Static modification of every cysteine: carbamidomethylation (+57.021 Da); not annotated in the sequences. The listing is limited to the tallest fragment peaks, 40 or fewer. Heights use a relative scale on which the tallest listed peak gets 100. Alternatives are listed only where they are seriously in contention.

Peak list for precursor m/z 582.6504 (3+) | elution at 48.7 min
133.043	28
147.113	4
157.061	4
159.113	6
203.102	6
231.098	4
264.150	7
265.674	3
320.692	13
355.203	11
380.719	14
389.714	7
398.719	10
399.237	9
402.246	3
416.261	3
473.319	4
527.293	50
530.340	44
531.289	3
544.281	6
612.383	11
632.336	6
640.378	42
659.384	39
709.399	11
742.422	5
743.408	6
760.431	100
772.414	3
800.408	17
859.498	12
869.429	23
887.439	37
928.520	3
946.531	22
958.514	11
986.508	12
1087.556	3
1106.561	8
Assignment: RLEQLCSVTEGARVK
Match confidence: 99%
Theoretical neutral mass: 1744.9254 Da
Share of listed intensity explained: 89%
Source protein: Coatomer subunit alpha (LOC113495443, A0A7E5VNQ1)
Position in protein: 522-536
Protein's organism: Trichoplusia ni
Order taken from the database: R1-E3, A12-V14
Fragment matches: y(7) (760.431), b(4) (527.293), y(5) (530.340), b(5) (640.378), y(6) (659.384), b(7) (887.439), imm C(cam) (133.043), b(7)-H2O (869.429), y(9) (946.531), b(6) (800.408), y(7)++ (380.719), b(5)++ (320.692), y(8) (859.498), b(8) (986.508), a(5) (612.383), a(8) (958.514), b(3) (399.237), y(10) (1106.561), b(4)++ (264.150), y(7)-NH3 (743.408), int(TE-CO) (203.102), b(9)++ (544.281), y(7)-H2O (742.422), int(TE) (231.098), y(4) (473.319), y(1) (147.113), a(6) (772.414), b(9) (1087.556), y(9)-H2O (928.520), y(5)++ (265.674)

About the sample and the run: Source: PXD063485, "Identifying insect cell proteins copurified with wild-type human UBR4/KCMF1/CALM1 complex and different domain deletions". The sample is from Trichoplusia ni. Sample conditions: strain: High Five cells; material: purified recombinant human UBR4/KCMF1/CALM1 complex with copurified insect proteins; extract: HisTrap affinity and size-exclusion purification. Enzyme used for proteolysis: trypsin. Instrument used: Orbitrap Exploris 480. Fragmentation used: HCD.